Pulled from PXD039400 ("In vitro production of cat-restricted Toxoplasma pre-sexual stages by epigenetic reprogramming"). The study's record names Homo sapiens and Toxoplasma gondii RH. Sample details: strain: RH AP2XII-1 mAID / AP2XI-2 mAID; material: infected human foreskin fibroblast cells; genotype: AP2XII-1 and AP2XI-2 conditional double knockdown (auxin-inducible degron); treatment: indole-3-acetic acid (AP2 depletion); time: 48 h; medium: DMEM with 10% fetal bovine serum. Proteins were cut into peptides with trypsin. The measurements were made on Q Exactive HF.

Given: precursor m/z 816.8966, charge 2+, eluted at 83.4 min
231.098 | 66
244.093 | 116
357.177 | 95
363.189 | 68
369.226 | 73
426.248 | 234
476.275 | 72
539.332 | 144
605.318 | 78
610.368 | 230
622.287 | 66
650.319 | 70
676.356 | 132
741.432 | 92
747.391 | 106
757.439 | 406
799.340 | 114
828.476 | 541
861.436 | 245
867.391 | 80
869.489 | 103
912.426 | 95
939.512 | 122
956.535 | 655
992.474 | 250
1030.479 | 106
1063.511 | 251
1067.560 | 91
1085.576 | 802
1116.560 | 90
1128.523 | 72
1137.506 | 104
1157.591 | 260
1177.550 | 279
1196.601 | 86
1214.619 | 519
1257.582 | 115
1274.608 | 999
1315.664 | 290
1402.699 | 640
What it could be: {"TESTEEQAFALGPPR": 0.99}
Monoisotopic mass: 1631.7791 Da
Mass error: -0.3 ppm
Intensity explained: 55%
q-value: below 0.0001
From protein: Putative transmembrane protein (TGRH88_000140, A0A7J6KEI3)
Position in protein: 59-73
Measured neutral mass: 1631.779 Da
Stretches of unproven order: T1-E2, P13-R15
What each peak is: 369.226: y3 +PPR, 426.248: y4 +G, 539.332: y5 +L, 610.368: y6 +A, 757.439: y7 +F, 828.476: y8 +A, 956.535: y9 +Q, 1085.576: y10 +E, 1214.619: y11 +E, 1315.664: y12 +T, 1402.699: y13 +S, 231.098: b2 +TE, 939.512: y9-NH3, 1067.560: y10-H2O, 1196.601: y11-H2O
Probable second peptide in the scan: RQEITIQSSGGLSDSQIEQM[Oxidation]VK/3 at m/z 817.41, with 650.319: y5, 741.432: b6, 869.489: b7, 1157.591: b11